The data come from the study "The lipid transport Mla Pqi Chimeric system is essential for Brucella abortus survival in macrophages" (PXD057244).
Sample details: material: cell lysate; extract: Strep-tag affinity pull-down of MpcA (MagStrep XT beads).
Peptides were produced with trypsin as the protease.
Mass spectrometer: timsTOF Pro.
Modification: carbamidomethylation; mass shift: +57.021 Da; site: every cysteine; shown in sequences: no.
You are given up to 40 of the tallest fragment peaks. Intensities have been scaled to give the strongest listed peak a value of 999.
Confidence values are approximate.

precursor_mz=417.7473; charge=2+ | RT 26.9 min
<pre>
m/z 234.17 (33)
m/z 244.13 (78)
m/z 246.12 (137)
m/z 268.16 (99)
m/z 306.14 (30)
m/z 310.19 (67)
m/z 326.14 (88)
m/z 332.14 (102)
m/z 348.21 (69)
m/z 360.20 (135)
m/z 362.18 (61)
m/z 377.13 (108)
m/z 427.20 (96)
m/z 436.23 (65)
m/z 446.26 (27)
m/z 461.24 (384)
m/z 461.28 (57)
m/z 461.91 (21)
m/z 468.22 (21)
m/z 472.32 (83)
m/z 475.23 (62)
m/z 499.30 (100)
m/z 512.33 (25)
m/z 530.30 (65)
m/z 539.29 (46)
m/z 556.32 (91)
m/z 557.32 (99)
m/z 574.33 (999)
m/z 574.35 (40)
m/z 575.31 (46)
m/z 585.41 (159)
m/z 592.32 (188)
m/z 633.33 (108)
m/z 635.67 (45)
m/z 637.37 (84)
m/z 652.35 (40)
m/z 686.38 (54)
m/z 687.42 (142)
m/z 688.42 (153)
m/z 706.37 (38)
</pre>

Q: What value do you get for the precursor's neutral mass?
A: Neutral mass: 833.480 Da; formula: (m/z − 1.00728) × 2.

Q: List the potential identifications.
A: FLLTANR
Certainty: firm, 98%

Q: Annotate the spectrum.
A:
- y3, 360.20
- y4, 461.24
- y5, 574.33
- y6, 687.42
- y5-H2O, 556.32

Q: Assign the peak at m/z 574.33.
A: For m/z 574.33, the assignment is y5: the last 5 residues (LTANR), charge 1+.

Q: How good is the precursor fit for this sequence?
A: Expected m/z 417.7452; deviation +4.9 ppm.

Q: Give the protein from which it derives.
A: DUF2948 domain-containing protein (BruAb1_0281, Q57F98), residues 40 to 46.

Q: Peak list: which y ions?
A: y3, y4, y5 and y6.